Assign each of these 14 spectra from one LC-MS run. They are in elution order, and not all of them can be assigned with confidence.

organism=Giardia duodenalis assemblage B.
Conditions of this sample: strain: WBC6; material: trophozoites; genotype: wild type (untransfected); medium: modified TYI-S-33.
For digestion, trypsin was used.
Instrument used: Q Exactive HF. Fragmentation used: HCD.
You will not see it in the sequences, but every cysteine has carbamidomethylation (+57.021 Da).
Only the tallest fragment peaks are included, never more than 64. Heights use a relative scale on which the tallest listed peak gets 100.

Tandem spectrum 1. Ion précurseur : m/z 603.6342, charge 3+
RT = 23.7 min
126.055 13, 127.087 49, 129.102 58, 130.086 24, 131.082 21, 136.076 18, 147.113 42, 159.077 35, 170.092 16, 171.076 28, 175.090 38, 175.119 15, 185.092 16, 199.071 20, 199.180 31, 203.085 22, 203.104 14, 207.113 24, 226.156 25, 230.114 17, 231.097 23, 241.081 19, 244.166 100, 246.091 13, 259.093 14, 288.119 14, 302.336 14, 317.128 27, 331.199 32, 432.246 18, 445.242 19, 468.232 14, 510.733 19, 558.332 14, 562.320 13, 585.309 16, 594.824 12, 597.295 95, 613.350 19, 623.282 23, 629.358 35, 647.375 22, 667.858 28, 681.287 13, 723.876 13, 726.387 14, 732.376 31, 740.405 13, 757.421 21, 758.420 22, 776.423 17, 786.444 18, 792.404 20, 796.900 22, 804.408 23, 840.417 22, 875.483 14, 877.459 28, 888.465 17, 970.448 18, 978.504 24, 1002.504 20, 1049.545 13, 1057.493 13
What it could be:
* QSEEEYRVNQITSPK as its M+1 isotope	high, 98%
Modified residues: none; Neutral mass: 1807.881 Da (M+1 peak)
Annotated peaks:
* 129.102 = y1-H2O
* 130.086 = y1-NH3
* 136.076 = imm. Y
* 147.113 = y1
* 199.071 = b2-NH3
* 226.156 = y2-H2O
* 244.166 = y2
* 331.199 = y3
* 432.246 = y4
* 594.824 = y10-NH3++
* 597.295 = prec-H2O+++
* 623.282 = b10-H2O++
* 667.858 = y11++
* 732.376 = y12++
* 796.900 = y13++
* 840.417 = y14++

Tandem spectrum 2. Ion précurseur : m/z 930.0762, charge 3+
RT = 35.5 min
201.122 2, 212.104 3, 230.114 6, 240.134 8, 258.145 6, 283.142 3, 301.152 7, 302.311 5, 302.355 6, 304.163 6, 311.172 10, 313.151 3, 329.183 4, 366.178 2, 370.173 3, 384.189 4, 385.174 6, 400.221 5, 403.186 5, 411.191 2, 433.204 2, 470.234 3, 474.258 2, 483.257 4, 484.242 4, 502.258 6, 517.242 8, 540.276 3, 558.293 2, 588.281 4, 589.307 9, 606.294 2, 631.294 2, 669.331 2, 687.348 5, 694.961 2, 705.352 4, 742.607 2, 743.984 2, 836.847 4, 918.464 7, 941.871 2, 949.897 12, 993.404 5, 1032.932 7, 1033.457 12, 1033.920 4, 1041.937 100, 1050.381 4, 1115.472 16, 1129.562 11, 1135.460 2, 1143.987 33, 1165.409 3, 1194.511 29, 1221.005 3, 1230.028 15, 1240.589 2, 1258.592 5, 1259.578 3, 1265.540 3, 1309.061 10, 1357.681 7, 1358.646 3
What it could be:
* AVSAATGFPSPESCNYDDITDREER as its M+1 isotope	high, 99%
Modified residues: only the fixed ones; Neutral mass: 2787.207 Da (M+1 peak)
Annotated peaks:
* 212.104 = int(SAA-H2O)
* 230.114 = int(SAA)
* 240.134 = b3-H2O
* 258.145 = b3
* 301.152 = int(AATG)
* 304.163 = y2
* 311.172 = b4-H2O
* 329.183 = b4
* 400.221 = b5
* 411.191 = int(PSPE)
* 433.204 = y3
* 483.257 = b6-H2O
* 517.242 = y8++
* 540.276 = b7-H2O
* 558.293 = b7
* 589.307 = y4
* 687.348 = b8-H2O
* 705.352 = b8
* 836.847 = y13++
* 918.464 = y7
* 949.897 = y15++
* 993.404 = y16++
* 1032.932 = y17-H2O++
* 1041.937 = y17++
* 1115.472 = y18++
* 1135.460 = y19-NH3++
* 1143.987 = y19++
* 1194.511 = y20++
* 1221.005 = y21-H2O++
* 1230.028 = y21++
* 1265.540 = y22++
* 1309.061 = y23++

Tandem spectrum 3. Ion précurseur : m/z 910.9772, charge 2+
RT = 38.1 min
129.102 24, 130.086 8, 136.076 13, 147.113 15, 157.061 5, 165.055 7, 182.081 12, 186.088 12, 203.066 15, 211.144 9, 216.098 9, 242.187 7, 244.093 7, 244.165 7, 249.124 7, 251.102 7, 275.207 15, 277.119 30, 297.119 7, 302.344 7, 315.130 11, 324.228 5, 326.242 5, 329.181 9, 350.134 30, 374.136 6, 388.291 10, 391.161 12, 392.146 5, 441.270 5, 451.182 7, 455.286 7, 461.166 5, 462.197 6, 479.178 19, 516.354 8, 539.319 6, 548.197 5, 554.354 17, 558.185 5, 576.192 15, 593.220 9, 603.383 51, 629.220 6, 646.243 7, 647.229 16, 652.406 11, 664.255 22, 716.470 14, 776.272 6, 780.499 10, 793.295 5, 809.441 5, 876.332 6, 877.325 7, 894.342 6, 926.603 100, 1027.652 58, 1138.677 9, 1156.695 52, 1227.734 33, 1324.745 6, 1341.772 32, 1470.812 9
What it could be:
* SDFENAETPLISQLKK as its M+1 isotope	high, 99%
Modified residues: none; Neutral mass: 1819.940 Da (M+1 peak)
Annotated peaks:
* 129.102 = y1-H2O
* 130.086 = y1-NH3
* 147.113 = y1
* 186.088 = int(NA)
* 203.066 = b2
* 211.144 = int(PL)
* 216.098 = int(SQ)
* 242.187 = int(LK)
* 244.093 = int(EN)
* 249.124 = int(FE-CO)
* 275.207 = y2
* 277.119 = int(FE)
* 297.119 = int(ENA-H2O)
* 315.130 = int(ENA)
* 324.228 = int(PLI)
* 329.181 = int(ISQ)
* 350.134 = b3
* 374.136 = int(DFE-H2O)
* 388.291 = y3
* 391.161 = int(FEN)
* 392.146 = int(DFE)
* 451.182 = a4
* 455.286 = y8-NH3++
* 461.166 = b4-H2O
* 462.197 = int(FENA)
* 479.178 = b4
* 516.354 = y4
* 539.319 = int(PLISQ)
* 576.192 = b5-NH3
* 593.220 = b5
* 603.383 = y5
* 646.243 = b6-H2O
* 647.229 = b6-NH3
* 652.406 = int(PLISQL)
* 664.255 = b6
* 716.470 = y6
* 776.272 = b7-NH3
* 793.295 = b7
* 809.441 = y14++
* 876.332 = b8-H2O
* 877.325 = b8-NH3
* 894.342 = b8
* 926.603 = y8
* 1027.652 = y9
* 1138.677 = y10-H2O
* 1156.695 = y10
* 1227.734 = y11
* 1324.745 = y12-NH3
* 1341.772 = y12
* 1470.812 = y13

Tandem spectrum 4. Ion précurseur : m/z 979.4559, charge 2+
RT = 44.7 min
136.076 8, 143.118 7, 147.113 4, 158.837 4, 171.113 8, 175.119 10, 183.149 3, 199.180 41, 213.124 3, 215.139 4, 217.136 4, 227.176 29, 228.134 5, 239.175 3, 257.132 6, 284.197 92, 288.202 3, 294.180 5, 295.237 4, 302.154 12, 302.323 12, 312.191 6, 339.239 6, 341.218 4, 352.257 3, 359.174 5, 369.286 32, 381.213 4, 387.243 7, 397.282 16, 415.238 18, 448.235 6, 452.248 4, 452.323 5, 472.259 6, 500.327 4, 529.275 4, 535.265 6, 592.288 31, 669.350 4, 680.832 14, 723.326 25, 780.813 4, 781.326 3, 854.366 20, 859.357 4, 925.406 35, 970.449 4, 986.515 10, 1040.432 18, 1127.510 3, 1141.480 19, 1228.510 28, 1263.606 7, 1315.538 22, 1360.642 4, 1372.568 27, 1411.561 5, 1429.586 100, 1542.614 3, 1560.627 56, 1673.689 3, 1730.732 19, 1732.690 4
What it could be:
* IIGLMGGSSTDAMMGSCLR as its M+1 isotope	high, 99%
Modified residues: only the fixed ones; Neutral mass: 1956.897 Da (M+1 peak)
Annotated peaks:
* 143.118 = int(IG-CO)
* 171.113 = int(IG)
* 175.119 = y1
* 199.180 = a2
* 227.176 = b2
* 284.197 = b3
* 288.202 = y2
* 302.154 = int(GLM)
* 359.174 = int(GLMG)
* 369.286 = a4
* 397.282 = b4
* 415.238 = int(IGLM)
* 448.235 = y3
* 535.265 = y4
* 592.288 = y5
* 723.326 = y6
* 780.813 = y15++
* 854.366 = y7
* 925.406 = y8
* 970.449 = prec-NH3++
* 1040.432 = y9
* 1141.480 = y10
* 1228.510 = y11
* 1315.538 = y12
* 1372.568 = y13
* 1429.586 = y14
* 1542.614 = y15-H2O
* 1560.627 = y15
* 1730.732 = y17

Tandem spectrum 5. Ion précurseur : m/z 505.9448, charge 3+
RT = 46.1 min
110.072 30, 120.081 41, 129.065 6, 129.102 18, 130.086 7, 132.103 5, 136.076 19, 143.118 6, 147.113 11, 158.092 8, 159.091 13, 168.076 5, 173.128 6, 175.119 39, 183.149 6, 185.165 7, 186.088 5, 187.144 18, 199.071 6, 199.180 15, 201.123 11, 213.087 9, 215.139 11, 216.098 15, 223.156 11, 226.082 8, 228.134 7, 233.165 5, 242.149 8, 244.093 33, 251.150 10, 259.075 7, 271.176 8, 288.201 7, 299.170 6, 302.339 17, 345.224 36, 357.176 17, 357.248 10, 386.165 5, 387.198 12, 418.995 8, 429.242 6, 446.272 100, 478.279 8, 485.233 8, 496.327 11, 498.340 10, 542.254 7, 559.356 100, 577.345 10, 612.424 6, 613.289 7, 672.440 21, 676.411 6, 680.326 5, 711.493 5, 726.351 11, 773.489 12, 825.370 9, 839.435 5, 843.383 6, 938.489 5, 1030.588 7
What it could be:
* NELQGAETLITGLR as its M+1 isotope	high, 99%
Modified residues: none; From protein: Chromosome Segregation Family protein (QR46_2645, A0A132NTF7); Neutral mass: 1514.813 Da (M+1 peak)
Annotated peaks:
* 129.065 = int(GA)
* 158.092 = y1-NH3
* 175.119 = y1
* 186.088 = int(QG)
* 187.144 = int(TL-CO)
* 215.139 = int(TL)
* 216.098 = a2
* 226.082 = b2-H2O
* 242.149 = int(LQ)
* 244.093 = b2
* 271.176 = y2-NH3
* 288.201 = y2
* 299.170 = int(LQG)
* 345.224 = y3
* 357.176 = b3
* 386.165 = int(QGAE)
* 429.242 = y4-NH3
* 446.272 = y4
* 478.279 = y9-H2O++
* 485.233 = b4
* 542.254 = b5
* 559.356 = y5
* 613.289 = b6
* 672.440 = y6
* 773.489 = y7
* 825.370 = b8-H2O
* 843.383 = b8
* 1030.588 = y10

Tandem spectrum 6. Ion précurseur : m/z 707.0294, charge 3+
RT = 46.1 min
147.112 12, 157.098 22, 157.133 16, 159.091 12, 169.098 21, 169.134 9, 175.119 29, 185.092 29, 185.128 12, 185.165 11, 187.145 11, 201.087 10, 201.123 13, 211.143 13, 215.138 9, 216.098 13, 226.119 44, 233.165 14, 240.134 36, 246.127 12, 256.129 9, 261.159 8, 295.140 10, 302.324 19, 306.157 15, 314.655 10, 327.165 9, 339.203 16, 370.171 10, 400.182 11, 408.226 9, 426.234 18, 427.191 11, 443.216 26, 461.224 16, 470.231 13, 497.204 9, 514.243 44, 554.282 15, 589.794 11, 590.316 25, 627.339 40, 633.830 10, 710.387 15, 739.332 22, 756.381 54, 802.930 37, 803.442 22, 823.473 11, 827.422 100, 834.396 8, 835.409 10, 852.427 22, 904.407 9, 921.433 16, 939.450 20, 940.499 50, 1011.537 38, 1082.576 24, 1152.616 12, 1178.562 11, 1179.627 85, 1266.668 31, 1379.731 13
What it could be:
* SPSQNPQLSPAALAELAHMR as its M+1 isotope	high, 98%
Modified residues: none; Neutral mass: 2118.066 Da (M+1 peak)
Annotated peaks:
* 157.098 = a2
* 157.133 = int(AL-CO)
* 169.098 = int(PA)
* 175.119 = y1
* 185.092 = b2
* 185.128 = int(AL)
* 201.087 = int(AE)
* 201.123 = int(LS)
* 216.098 = int(SQ)
* 226.119 = int(PQ)
* 240.134 = int(PAA)
* 256.129 = int(SPA)
* 306.157 = y2
* 327.165 = int(SPAA)
* 339.203 = int(PQL)
* 400.182 = b4
* 426.234 = int(PQLS)
* 427.191 = int(PSQN)
* 443.216 = y3
* 497.204 = b5-NH3
* 590.316 = y11++
* 627.339 = y5
* 633.830 = y12++
* 739.332 = b7
* 756.381 = y6
* 802.930 = y15++
* 827.422 = y7
* 852.427 = b8
* 921.433 = b9-H2O
* 939.450 = b9
* 940.499 = y8
* 1011.537 = y9
* 1082.576 = y10
* 1179.627 = y11
* 1266.668 = y12
* 1379.731 = y13

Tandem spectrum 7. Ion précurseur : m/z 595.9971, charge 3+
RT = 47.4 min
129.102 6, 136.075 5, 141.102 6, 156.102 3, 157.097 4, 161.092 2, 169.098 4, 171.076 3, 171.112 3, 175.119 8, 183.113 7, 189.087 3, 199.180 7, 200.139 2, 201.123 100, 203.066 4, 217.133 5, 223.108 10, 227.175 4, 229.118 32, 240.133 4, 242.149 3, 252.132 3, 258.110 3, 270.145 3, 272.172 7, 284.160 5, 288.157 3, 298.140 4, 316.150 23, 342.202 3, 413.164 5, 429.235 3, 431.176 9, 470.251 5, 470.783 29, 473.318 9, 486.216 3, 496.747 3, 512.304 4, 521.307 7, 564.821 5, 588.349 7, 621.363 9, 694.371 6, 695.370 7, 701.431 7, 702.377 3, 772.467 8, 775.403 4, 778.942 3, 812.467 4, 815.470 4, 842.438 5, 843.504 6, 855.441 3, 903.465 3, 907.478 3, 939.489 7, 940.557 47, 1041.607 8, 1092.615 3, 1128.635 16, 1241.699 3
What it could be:
* DLSDILSTPAALDAVKR as its M+1 isotope	medium, 65%
* DLSDILSTPAALDAVRK as its M+1 isotope	very low, 30%
The fragments do not clearly separate these candidates.
Neutral mass: 1784.969 Da (M+1 peak)
Annotated peaks, assuming the first:
* 141.102 = int(PA-CO)
* 161.092 = int(ST-CO)
* 169.098 = int(PA)
* 171.076 = int(ST-H2O)
* 171.112 = int(AV)
* 175.119 = y1
* 189.087 = int(ST)
* 199.180 = int(IL-CO)
* 201.123 = a2
* 203.066 = int(SD)
* 227.175 = int(IL)
* 229.118 = b2
* 240.133 = int(PAA)
* 252.132 = int(TPA-H2O)
* 270.145 = int(TPA)
* 288.157 = a3
* 298.140 = b3-H2O
* 316.150 = b3
* 342.202 = int(DIL)
* 413.164 = b4-H2O
* 429.235 = int(LSDI)
* 431.176 = b4
* 470.783 = y9++
* 473.318 = y4
* 512.304 = y10-H2O++
* 521.307 = y10++
* 564.821 = y11++
* 588.349 = y5
* 621.363 = y12++
* 701.431 = y6
* 772.467 = y7
* 778.942 = y15++
* 843.504 = y8
* 940.557 = y9
* 1041.607 = y10
* 1128.635 = y11

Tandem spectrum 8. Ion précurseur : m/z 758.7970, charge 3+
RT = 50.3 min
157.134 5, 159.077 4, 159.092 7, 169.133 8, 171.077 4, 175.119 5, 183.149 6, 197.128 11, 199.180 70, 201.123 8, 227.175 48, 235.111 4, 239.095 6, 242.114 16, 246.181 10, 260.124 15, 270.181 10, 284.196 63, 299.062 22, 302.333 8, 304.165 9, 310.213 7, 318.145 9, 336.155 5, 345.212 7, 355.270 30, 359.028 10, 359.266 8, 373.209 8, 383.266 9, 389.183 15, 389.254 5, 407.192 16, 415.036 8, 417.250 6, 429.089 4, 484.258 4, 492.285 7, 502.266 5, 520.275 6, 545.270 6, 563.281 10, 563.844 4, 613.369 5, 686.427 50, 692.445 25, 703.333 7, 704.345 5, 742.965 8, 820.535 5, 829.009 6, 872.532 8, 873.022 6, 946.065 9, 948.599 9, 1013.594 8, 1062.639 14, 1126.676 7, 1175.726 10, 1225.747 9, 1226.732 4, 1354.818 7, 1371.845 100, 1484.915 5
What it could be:
* LLGVFSTAIPVLNGAKPHVIVK as its M+1 isotope	high, 99%
Modified residues: none; Neutral mass: 2273.369 Da (M+1 peak)
Annotated peaks:
* 169.133 = int(PV-CO)
* 197.128 = int(PV)
* 199.180 = a2
* 227.175 = b2
* 242.114 = int(STA-H2O)
* 246.181 = y2
* 260.124 = int(STA)
* 270.181 = int(LGV)
* 284.196 = b3
* 304.165 = int(GVF)
* 310.213 = int(IPV)
* 318.145 = int(FST-H2O)
* 336.155 = int(FST)
* 355.270 = a4
* 359.266 = y3
* 373.209 = int(STAI)
* 383.266 = b4
* 407.192 = int(FSTA)
* 417.250 = int(LGVF)
* 686.427 = y13++
* 692.445 = y6
* 742.965 = y14++
* 820.535 = y7
* 829.009 = y16++
* 872.532 = y17++
* 946.065 = y18++
* 948.599 = y9
* 1062.639 = y10
* 1175.726 = y11
* 1354.818 = y13-NH3
* 1371.845 = y13
* 1484.915 = y14

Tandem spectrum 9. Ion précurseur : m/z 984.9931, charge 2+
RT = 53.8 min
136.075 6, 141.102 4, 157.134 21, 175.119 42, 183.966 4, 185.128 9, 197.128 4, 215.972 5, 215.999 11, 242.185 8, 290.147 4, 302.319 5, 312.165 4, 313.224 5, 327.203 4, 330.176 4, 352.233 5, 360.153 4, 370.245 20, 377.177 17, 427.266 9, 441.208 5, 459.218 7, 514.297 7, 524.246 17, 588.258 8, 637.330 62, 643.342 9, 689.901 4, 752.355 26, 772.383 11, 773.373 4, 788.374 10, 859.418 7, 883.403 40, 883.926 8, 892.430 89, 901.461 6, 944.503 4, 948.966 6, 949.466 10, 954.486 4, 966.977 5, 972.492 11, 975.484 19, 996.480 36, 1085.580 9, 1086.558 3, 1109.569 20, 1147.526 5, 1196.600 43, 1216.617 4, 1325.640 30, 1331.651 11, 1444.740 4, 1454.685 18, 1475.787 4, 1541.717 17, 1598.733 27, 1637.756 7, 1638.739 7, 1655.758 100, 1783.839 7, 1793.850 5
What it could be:
* ALKGGSEESLLMDLFSDR as its M+1 isotope	high, 99%
Modified residues: none; Neutral mass: 1967.972 Da (M+1 peak)
Annotated peaks:
* 157.134 = a2
* 175.119 = y1
* 185.128 = b2
* 242.185 = int(LK)
* 290.147 = y2
* 313.224 = b3
* 330.176 = int(KGGS)
* 352.233 = b4-H2O
* 360.153 = y3-NH3
* 370.245 = b4
* 377.177 = y3
* 427.266 = b5
* 514.297 = b6
* 524.246 = y4
* 637.330 = y5
* 643.342 = b7
* 752.355 = y6
* 772.383 = b8
* 859.418 = b9
* 883.403 = y7
* 883.926 = y16-NH3++
* 892.430 = y16++
* 944.503 = a10
* 948.966 = y17++
* 949.466 = y17++ isotope
* 954.486 = b10-H2O
* 972.492 = b10
* 975.484 = prec-H2O++
* 996.480 = y8
* 1085.580 = b11
* 1109.569 = y9
* 1196.600 = y10
* 1216.617 = b12
* 1325.640 = y11
* 1331.651 = b13
* 1444.740 = b14
* 1454.685 = y12
* 1541.717 = y13
* 1598.733 = y14
* 1637.756 = y15-H2O
* 1638.739 = y15-NH3
* 1655.758 = y15
* 1783.839 = y16
* 1793.850 = b17

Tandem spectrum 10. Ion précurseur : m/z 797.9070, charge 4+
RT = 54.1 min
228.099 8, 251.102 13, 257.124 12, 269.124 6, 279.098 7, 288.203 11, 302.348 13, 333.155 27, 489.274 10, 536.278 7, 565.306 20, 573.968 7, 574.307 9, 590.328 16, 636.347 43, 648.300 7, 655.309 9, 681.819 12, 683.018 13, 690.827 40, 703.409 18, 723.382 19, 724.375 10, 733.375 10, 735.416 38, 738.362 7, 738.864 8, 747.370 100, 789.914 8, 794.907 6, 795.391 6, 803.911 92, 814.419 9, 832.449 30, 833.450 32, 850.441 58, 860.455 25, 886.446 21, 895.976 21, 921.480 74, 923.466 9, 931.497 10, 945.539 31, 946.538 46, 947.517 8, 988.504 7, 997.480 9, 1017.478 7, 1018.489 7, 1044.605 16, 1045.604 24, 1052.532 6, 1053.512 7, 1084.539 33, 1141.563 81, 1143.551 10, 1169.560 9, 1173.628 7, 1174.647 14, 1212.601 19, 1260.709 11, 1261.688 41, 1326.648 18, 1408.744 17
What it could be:
* EREIVSHNNETALILAANAGYADVANYLR as its M+1 isotope	high, 98%
Modified residues: none; From protein: Chromosome segregation protein SMC/ coiled-coil protein (QR46_4594, A0A132NMY2); Neutral mass: 3187.599 Da (M+1 peak)
Annotated peaks:
* 257.124 = int(AAN)
* 269.124 = b2-NH3
* 288.203 = y2
* 536.278 = b14+++
* 565.306 = y4
* 573.968 = b15+++
* 574.307 = b15+++ isotope
* 636.347 = y5
* 655.309 = b11++
* 681.819 = b12-H2O++
* 683.018 = b19+++
* 690.827 = b12++
* 735.416 = y6
* 738.362 = b13-H2O++
* 738.864 = b13-NH3++
* 747.370 = b13++
* 794.907 = b14-H2O++
* 795.391 = b14-NH3++
* 803.911 = b14++
* 850.441 = y7
* 860.455 = b15++
* 895.976 = b16++
* 921.480 = y8
* 931.497 = b17++
* 988.504 = b18++
* 1052.532 = b20++
* 1084.539 = y9
* 1141.563 = y10
* 1212.601 = y11
* 1326.648 = y12

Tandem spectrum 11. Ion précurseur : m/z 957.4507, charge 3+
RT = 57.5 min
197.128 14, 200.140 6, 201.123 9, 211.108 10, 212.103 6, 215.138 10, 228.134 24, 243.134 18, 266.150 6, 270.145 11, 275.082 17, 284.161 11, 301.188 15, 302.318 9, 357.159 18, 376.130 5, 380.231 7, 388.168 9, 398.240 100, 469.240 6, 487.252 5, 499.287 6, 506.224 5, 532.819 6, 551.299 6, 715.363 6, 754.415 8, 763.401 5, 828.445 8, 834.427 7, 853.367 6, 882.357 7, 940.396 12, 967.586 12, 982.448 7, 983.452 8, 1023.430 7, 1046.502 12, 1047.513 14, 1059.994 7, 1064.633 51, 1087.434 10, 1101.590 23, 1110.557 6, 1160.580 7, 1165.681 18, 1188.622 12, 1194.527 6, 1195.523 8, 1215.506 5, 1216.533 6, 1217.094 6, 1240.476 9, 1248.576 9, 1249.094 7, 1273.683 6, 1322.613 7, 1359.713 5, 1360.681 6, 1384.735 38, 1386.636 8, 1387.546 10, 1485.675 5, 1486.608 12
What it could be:
* LNCNTFTFDSEHELLSMLESTPPGK as its M+3 isotope	fairly high, 90%
Modified residues: only the fixed ones; Neutral mass: 2869.330 Da (M+3 peak)
Annotated peaks:
* 200.140 = a2
* 211.108 = b2-NH3
* 228.134 = b2
* 284.161 = y3-NH3
* 301.188 = y3
* 376.130 = int(CNT)
* 380.231 = y4-H2O
* 388.168 = b3
* 398.240 = y4
* 499.287 = y5
* 715.363 = y7
* 828.445 = y8
* 834.427 = y15++
Another precursor seems to contribute: EGGPHCMLEGGDFVPVSPGLAMMGVGLR/3 at m/z 957.45, with y7 763.401, b8 882.357, y11 1101.590, y12 1188.622, b12 1240.476, b13 1387.546, b14 1486.608

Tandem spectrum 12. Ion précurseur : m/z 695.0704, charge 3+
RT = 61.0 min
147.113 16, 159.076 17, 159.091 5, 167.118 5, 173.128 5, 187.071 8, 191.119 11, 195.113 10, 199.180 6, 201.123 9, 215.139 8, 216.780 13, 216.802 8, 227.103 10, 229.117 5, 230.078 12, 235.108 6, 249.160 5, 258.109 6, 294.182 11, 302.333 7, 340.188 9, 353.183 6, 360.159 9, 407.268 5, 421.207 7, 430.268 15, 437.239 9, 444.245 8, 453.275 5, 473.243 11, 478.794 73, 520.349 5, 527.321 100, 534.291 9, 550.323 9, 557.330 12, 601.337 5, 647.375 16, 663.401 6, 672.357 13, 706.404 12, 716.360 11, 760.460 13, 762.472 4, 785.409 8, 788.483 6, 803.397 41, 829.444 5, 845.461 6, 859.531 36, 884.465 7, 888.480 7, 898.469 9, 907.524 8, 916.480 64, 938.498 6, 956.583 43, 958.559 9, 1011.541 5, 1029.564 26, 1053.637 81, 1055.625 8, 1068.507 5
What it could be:
* LSDKLDMLIPPPEIILFK as its M+1 isotope	high, 98%
Modified residues: none; Neutral mass: 2082.189 Da (M+1 peak)
Annotated peaks:
* 147.113 = y1
* 167.118 = int(PP-CO)
* 173.128 = a2
* 195.113 = int(PP)
* 201.123 = b2
* 227.103 = int(PE)
* 229.117 = int(LD)
* 294.182 = y2
* 340.188 = int(PEI)
* 360.159 = int(LDM)
* 407.268 = y3
* 421.207 = int(PPPE)
* 430.268 = y7++
* 437.239 = int(PPEI)
* 444.245 = b4
* 473.243 = int(LDML)
* 478.794 = y8++
* 520.349 = y4
* 527.321 = y9++
* 534.291 = int(PPPEI)
* 550.323 = int(PPEII)
* 557.330 = b5
* 647.375 = int(PPPEII)
* 672.357 = b6
* 762.472 = y6
* 803.397 = b7
* 859.531 = y7
* 898.469 = b8-H2O
* 916.480 = b8
* 956.583 = y8
* 1029.564 = b9
* 1053.637 = y9

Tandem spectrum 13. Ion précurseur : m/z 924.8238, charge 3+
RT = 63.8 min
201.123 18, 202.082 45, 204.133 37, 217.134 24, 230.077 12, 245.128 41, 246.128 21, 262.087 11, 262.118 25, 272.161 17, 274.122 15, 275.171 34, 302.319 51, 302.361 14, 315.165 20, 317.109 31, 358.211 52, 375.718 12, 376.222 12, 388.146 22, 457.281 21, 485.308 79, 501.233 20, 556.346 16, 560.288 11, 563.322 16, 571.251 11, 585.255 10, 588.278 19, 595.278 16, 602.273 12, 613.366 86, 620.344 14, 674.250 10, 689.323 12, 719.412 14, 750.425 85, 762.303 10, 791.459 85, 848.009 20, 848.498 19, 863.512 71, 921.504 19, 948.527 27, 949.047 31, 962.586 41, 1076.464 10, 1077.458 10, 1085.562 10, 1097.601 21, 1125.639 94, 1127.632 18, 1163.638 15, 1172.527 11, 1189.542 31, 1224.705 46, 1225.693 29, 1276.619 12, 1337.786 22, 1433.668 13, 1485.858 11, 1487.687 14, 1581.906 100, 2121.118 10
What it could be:
* IASNDTCLSNLPFLVYVIHGAPLAGK as its M+2 isotope	high, 98%
Modified residues: only the fixed ones; Neutral mass: 2771.450 Da (M+2 peak)
Annotated peaks:
* 201.123 = int(LS)
* 202.082 = int(SN)
* 204.133 = y2
* 217.134 = int(PF-CO)
* 230.077 = int(ND)
* 245.128 = int(PF)
* 246.128 = int(CL-CO)
* 262.087 = int(TC)
* 272.161 = b3
* 274.122 = int(CL)
* 275.171 = y3
* 315.165 = int(LSN)
* 317.109 = int(SND)
* 358.211 = int(LPF)
* 375.718 = y8++
* 376.222 = int(LVY)
* 388.146 = int(ASND)
* 457.281 = int(PFLV)
* 485.308 = y5
* 501.233 = b5
* 556.346 = y6
* 563.322 = y11++
* 585.255 = b6-NH3
* 602.273 = b6
* 613.366 = y7
* 620.344 = int(PFLVY)
* 719.412 = int(PFLVYV)
* 750.425 = y8
* 762.303 = b7
* 791.459 = y15++
* 848.009 = y16++
* 863.512 = y9
* 948.527 = y18++
* 962.586 = y10
* 1076.464 = b10
* 1125.639 = y11
* 1172.527 = b11-NH3
* 1189.542 = b11
* 1224.705 = y12
* 1337.786 = y13
* 1433.668 = b13
* 1581.906 = y15

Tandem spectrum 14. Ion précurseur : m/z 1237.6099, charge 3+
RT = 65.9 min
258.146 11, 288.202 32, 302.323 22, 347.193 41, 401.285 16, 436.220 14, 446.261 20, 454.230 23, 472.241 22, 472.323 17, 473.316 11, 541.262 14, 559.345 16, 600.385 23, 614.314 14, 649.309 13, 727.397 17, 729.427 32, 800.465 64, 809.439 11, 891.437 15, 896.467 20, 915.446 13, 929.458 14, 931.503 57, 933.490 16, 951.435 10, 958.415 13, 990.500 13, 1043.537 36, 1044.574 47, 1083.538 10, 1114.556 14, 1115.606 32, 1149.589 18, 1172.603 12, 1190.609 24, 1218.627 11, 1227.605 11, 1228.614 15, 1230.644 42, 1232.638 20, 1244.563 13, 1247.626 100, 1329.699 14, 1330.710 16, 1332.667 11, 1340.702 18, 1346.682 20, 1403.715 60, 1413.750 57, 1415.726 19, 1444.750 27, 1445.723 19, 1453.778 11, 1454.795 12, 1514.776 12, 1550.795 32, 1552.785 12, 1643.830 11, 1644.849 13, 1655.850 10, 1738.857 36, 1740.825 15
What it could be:
* VGLNSQDEDSAKPTSASGLIGMFGVGFFSSYLVAEK as its M+2 isotope	fairly high, 90%
Modified residues: none; Neutral mass: 3709.808 Da (M+2 peak)
Annotated peaks:
* 258.146 = y2-H2O
* 347.193 = y3
* 446.261 = y4
* 454.230 = b5-NH3
* 559.345 = y5
* 809.439 = y7
* 896.467 = y8
* 929.458 = b19++
* 958.415 = b9
* 1043.537 = y9
* 1172.603 = y10-H2O
* 1190.609 = y10
* 1244.563 = b12
* 1247.626 = y11
* 1329.699 = y12-NH3
* 1330.710 = y12-NH3 isotope
* 1332.667 = y26++
* 1346.682 = y12
* 1403.715 = y13
* 1550.795 = y14
* 1738.857 = y16